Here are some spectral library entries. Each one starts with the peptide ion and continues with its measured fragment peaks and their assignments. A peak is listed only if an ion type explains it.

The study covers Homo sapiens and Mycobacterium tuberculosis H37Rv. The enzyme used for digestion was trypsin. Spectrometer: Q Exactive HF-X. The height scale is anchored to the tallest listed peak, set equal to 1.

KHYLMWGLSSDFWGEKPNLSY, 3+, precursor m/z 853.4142
[120.081, 1.00] <Imm-F>; [136.076, 0.79] <Imm-Y>
[159.092, 0.71] <Imm-W>; [182.081, 0.42] <y(1)>
[907.453, 0.37] <y(8)>; [269.113, 0.29] <y(2)>
[593.293, 0.29] <y(5)>; [110.072, 0.27] <Imm-H>
[212.103, 0.24] <int. PN>; [143.118, 0.21] <int. GL-CO>
[325.187, 0.20] <int. PNL>; [1093.532, 0.19] <y(9)>
[201.123, 0.16] <int. LS>; [104.053, 0.15] <Imm-M>
[859.427, 0.15] <b(6)>; [1029.535, 0.15] <b(8)>
[673.349, 0.14] <b(5)>; [102.055, 0.14] <Imm-E>
[916.450, 0.13] <b(7)>; [1318.627, 0.12] <b(11)>
[721.391, 0.12] <y(6)>; [226.155, 0.12] <int. KP>
[373.151, 0.12] <int. WGE>; [266.161, 0.12] <b(2)>
[258.145, 0.12] <int. EK>; [412.220, 0.11] <int. GEKP>
[1465.693, 0.11] <b(12)>; [171.113, 0.11] <int. GL>
Confidence: secure, 99%

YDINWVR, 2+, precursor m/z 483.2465
[136.076, 1.00] <Imm-Y>; [687.394, 0.41] <y(5)>
[802.421, 0.40] <y(6)>; [574.309, 0.35] <y(4)>
[175.119, 0.24] <y(1)>; [251.103, 0.18] <a(2)>
[279.097, 0.17] <b(2)>; [460.266, 0.13] <y(3)>
[274.187, 0.07] <y(2)>; [159.092, 0.07] <Imm-W>
[557.283, 0.06] <y(4)-NH3>; [257.160, 0.04] <y(2)-NH3>
[228.134, 0.04] <int. IN>; [301.128, 0.04] <int. NW>
[443.239, 0.03] <y(3)-NH3>; [158.092, 0.03] <y(1)-NH3>
Confidence: secure, 99%

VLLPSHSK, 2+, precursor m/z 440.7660
[555.288, 1.00] <y(5)>; [185.165, 0.95] <a(2)>
[213.160, 0.88] <b(2)>; [668.374, 0.53] <y(6)>
[110.071, 0.38] <Imm-H>; [147.113, 0.30] <y(1)>
[129.102, 0.22] <y(1)-H2O>; [130.086, 0.18] <y(1)-NH3>
[371.203, 0.17] <y(3)>; [278.148, 0.15] <y(5)++>
[781.455, 0.13] <y(7)>; [650.362, 0.11] <y(6)-H2O>
[537.277, 0.11] <y(5)-H2O>; [458.234, 0.09] <y(4)>
Confidence: secure, 99%

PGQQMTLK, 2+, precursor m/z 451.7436
[129.102, 1.00] <y(1)-H2O>; [805.423, 0.81] <y(7)>
[147.113, 0.62] <y(1)>; [130.086, 0.44] <y(1)-NH3>
[283.140, 0.26] <b(3)>; [411.198, 0.25] <b(4)>
[155.082, 0.23] <b(2)>; [361.244, 0.21] <y(3)>
[101.071, 0.20] <Imm-Q>; [260.197, 0.20] <y(2)>
[127.087, 0.18] <a(2)>; [492.285, 0.15] <y(4)>
[625.277, 0.13] <b(6)-H2O>; [314.146, 0.13] <int. GQQ>
[620.344, 0.12] <y(5)>; [104.053, 0.10] <Imm-M>
Confidence: secure, 99%

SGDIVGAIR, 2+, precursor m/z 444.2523
[515.331, 1.00] <y(5)>; [260.088, 0.92] <b(3)>
[416.262, 0.76] <y(4)>; [175.119, 0.39] <y(1)>
[145.061, 0.30] <b(2)>; [628.418, 0.22] <y(6)>
[743.442, 0.17] <y(7)>; [345.176, 0.15] <a(4)>
[117.066, 0.11] <a(2)>; [228.134, 0.09] <int. VGA>
[373.173, 0.09] <b(4)>; [271.177, 0.09] <y(2)-NH3>
[213.160, 0.09] <int. IV>; [112.087, 0.08] <Imm-R-NH3>
Confidence: secure, 99%

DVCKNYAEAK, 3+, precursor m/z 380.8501
[187.108, 1.00] <a(2)>; [129.102, 0.98] <y(1)-H2O>
[218.150, 0.31] <y(2)>; [695.336, 0.28] <y(6)>
[147.113, 0.25] <y(1)>; [136.076, 0.23] <Imm-Y>
[130.086, 0.20] <y(1)-NH3>; [329.181, 0.19] <y(3)-H2O>
[418.229, 0.16] <y(4)>; [463.723, 0.11] <y(8)++>
[232.111, 0.11] <int. CK>; [581.291, 0.09] <y(5)>
[347.193, 0.09] <y(3)>; [215.103, 0.08] <b(2)>
[278.113, 0.07] <int. NY>; [200.139, 0.05] <y(2)-H2O>
[455.210, 0.05] <y(8)-NH3++>; [102.055, 0.04] <Imm-E>
[678.309, 0.04] <y(6)-NH3>; [346.154, 0.04] <int. CKN>
[478.193, 0.04] <int. NYAE>; [560.251, 0.03] <b(5)>
[250.119, 0.03] <int. NY-CO>; [349.149, 0.03] <int. NYA>
Confidence: secure, 99%